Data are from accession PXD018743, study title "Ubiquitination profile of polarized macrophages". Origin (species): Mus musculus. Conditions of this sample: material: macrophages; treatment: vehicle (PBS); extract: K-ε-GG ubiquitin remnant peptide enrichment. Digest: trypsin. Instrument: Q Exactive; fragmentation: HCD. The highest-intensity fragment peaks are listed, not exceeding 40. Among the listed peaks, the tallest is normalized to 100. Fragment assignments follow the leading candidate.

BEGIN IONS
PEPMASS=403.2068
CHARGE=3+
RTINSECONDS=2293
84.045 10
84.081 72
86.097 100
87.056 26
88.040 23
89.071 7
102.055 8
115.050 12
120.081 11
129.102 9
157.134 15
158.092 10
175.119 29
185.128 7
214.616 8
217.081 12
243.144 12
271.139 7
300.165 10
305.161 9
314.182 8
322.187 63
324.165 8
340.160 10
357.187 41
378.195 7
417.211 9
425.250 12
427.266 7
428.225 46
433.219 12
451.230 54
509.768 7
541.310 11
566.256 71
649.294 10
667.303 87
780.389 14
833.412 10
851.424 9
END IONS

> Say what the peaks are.
y1 at 175.119, y2 at 322.187, y3 at 451.230, y4 at 566.256, y5 at 667.303, y6 at 780.389, y7 at 851.424, b2 at 357.187, b3 at 428.225, b3(2+) at 214.616, b4 at 541.310, y1-NH3 at 158.092, y2-NH3 at 305.161, y3-H2O at 433.219, y5-H2O at 649.294, y7-H2O at 833.412, y7-H2O(2+) at 417.211, b2-NH3 at 340.160, a1 at 87.056, internal-AL-CO at 157.134, internal-AL at 185.128, internal-TD at 217.081, internal-K[GG]A at 314.182, internal-K[GG]AL at 427.266, immonium E-H2O at 84.045, immonium L/I at 86.097, immonium D at 88.040, immonium E at 102.055, immonium F at 120.081

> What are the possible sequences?
NK[GG]ALTDEFR
Posterior probability: 99%

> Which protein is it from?
Acyl-CoA (8-3)-desaturase (Fads1, Q920L1), residues 108 to 116.

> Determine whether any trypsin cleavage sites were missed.
Zero.